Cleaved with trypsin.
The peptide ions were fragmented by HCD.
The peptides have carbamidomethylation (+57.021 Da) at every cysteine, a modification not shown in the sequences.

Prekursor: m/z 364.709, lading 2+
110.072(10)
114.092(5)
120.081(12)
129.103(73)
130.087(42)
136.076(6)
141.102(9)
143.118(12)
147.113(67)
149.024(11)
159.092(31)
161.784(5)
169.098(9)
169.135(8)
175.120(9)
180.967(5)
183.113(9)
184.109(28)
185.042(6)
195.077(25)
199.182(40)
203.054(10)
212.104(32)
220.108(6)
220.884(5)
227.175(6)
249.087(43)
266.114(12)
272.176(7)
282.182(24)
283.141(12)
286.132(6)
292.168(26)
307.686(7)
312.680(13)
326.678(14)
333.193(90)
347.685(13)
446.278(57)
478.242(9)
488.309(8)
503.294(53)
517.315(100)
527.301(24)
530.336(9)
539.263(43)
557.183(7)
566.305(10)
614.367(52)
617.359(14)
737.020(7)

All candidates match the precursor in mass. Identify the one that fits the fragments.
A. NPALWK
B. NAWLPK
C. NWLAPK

A, i.e. NPALWK.

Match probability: 98%
Peak labels:
  147.113 y(1)+
  333.193 y(2)+
  446.278 y(3)+
  517.315 y(4)+
  614.367 y(5)+
  307.686 y(5)++
  212.104 b(2)+
  283.141 b(3)+
  129.103 y(1)-H2O+
  130.087 y(1)-NH3+
  195.077 b(2)-NH3+
  266.114 b(3)-NH3+
  184.109 a(2)+
  141.102 internal PA-CO
  169.098 internal PA
  282.182 internal PAL
  159.092 imm(W)